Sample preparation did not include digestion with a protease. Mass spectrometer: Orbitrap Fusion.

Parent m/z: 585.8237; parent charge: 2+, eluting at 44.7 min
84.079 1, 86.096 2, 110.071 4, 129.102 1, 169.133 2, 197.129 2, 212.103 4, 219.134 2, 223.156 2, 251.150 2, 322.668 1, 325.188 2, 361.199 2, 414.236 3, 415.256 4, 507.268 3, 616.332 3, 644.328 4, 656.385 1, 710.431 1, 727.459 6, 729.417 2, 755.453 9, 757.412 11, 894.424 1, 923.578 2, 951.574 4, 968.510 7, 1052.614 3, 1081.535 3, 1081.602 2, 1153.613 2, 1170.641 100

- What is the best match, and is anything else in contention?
  1. HLQQHLPNLA	confident

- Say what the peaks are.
  imm L/I: 86.096
imm H: 110.071
a2: 223.156
b2: 251.150
b5²⁺: 322.668
internal LPN: 325.188
b3-H2O: 361.199
y4: 414.236
b4: 507.268
a5: 616.332
b5: 644.328
a6: 729.417
b6: 757.412
b8: 968.510
b9: 1081.602
p: 1170.641

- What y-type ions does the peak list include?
  y4.